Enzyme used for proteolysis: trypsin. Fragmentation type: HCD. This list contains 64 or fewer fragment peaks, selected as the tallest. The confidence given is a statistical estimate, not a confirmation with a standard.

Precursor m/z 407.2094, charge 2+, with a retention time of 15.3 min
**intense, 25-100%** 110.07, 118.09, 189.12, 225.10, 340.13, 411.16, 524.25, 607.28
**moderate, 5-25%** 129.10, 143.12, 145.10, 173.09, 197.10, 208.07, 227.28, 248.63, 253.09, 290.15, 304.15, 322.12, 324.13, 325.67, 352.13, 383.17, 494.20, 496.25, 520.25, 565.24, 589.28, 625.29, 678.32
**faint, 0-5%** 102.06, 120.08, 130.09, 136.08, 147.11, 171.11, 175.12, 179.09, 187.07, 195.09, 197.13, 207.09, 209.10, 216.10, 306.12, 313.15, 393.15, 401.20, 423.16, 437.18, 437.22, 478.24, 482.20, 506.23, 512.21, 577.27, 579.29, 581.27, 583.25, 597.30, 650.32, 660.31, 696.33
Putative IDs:
1. SHDALTAV 99%
Mods: none
Formula: C34H56N10O13
Calculated monoisotopic mass: 812.4028 Da
Error: +1.7 ppm
Matched intensity: 74%
Backbone bonds with an ion: 6 of 7
Stretches of unproven order: S1-H2
Explained peaks: 118.09 y1+ | 189.12 y2+ | 225.10 b2+ | 340.13 b3+ | 411.16 b4+ | 524.25 b5+ | 625.29 b6+ | 313.15 b6++ | 696.33 b7+ | 171.11 y2-H2O+ | 207.09 b2-H2O+ | 322.12 b3-H2O+ | 393.15 b4-H2O+ | 506.23 b5-H2O+ | 607.28 b6-H2O+ | 304.15 b6-H2O++ | 678.32 b7-H2O+ | 197.10 a2+ | 383.17 a4+ | 496.25 a5+ | 597.30 a6+ | 145.10 int(TA-CO) | 173.09 int(TA) | 187.07 int(DA) | 253.09 int(HD) | 324.13 int(HDA) | 401.20 int(DALT) | 437.22 int(HDAL) | 110.07 H immonium